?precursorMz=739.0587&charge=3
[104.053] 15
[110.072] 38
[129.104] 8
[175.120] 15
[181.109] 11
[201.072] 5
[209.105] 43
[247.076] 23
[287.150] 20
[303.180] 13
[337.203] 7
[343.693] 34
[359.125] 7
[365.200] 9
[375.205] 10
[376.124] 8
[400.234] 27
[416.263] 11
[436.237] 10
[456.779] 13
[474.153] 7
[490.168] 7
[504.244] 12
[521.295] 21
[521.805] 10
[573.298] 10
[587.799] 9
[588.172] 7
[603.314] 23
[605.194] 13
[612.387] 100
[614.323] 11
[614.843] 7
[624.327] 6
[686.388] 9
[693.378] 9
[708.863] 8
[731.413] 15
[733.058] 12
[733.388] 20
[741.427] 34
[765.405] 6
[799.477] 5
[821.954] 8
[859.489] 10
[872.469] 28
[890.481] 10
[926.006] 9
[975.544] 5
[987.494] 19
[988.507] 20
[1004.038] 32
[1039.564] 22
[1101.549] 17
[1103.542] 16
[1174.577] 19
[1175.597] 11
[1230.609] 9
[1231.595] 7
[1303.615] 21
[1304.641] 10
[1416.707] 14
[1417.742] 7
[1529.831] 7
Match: HAGVAHLLLEADEQKVEAER (secure)
Mods: none | Calculated mass: 2214.1393 Da | Precursor error: +6.8 ppm | Matched intensity: 59% | Bond coverage: 17 of 19 | Observed mass: 2214.154 Da | Order taken from the database: E13-Q14, A18-E19
Peak annotations: 110.072 imm(H); 175.120 y1; 181.109 a2; 209.105 b2; 287.150 b6^2; 337.203 a4; 343.693 b7^2; 365.200 b4; 375.205 y3; 400.234 b8^2; 436.237 b5; 456.779 b9^2; 504.244 y4; 521.295 b10^2; 573.298 b6; 587.799 y10^2; 603.314 y5; 614.323 b12^2; 686.388 b7; 693.378 y19^3; 708.863 y12^2; 731.413 y6; 733.058 prec-18^3; 733.388 prec-17^3; 765.405 y13^2; 799.477 b8; 821.954 y14^2; 890.481 y15^2; 926.006 y16^2; 975.544 y17^2; 988.507 y8; 1004.038 y18^2; 1039.564 y19^2; 1103.542 y9; 1174.577 y10; 1303.615 y11; 1416.707 y12
Likely co-fragmented peptide: MDENDMEPVIQR/2 at m/z 738.83, with 247.076 b2; 303.180 y2; 376.124 b3; 416.263 y3; 490.168 b4; 605.194 b5; 612.387 y5; 741.427 y6; 872.469 y7; 1101.549 y9

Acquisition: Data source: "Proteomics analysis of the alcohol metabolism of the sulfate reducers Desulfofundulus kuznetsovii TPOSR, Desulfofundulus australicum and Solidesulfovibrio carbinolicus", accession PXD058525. The sample: material: cells; genotype: wild type; treatment: electron donor: ethanol; dose: 20 mM; medium: sulfate basal medium with cobalt and vitamin B12; time: mid-exponential phase. Protease used: trypsin. Fragmentation: HCD; instrument: Orbitrap Exploris 480.